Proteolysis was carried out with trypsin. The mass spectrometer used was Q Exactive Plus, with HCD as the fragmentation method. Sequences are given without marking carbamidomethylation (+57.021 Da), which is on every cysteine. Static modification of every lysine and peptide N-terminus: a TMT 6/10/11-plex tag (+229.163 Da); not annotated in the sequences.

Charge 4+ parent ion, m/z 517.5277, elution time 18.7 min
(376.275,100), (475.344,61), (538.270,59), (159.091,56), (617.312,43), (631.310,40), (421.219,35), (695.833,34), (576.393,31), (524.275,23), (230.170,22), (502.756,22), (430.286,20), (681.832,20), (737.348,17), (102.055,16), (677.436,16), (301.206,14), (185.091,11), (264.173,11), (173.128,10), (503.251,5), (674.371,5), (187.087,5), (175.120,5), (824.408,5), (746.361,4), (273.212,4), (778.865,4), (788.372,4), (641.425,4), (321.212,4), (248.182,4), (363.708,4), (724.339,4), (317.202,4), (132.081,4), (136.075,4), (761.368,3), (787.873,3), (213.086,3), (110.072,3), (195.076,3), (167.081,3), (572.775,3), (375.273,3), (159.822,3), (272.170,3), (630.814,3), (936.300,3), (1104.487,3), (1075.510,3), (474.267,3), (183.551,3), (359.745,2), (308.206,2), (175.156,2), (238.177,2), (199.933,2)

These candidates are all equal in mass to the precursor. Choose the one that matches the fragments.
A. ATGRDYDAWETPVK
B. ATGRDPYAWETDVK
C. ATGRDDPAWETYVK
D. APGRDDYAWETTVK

It is D, APGRDDYAWETTVK.

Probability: 99%
Matched peaks: y1 376.275, y2 475.344, y2++ 238.177, y3 576.393, y4 677.436, b1 301.206, b5++ 363.708, b6++ 421.219, b7++ 502.756, b8++ 538.270, b9++ 631.310, b10++ 695.833, b11++ 746.361, b6-NH3 824.408, b11-H2O++ 737.348, b12-H2O++ 787.873, b12-NH3++ 788.372, a1 273.212, E immonium 102.055, Y immonium 136.075, W immonium 159.091, intact tag 230.170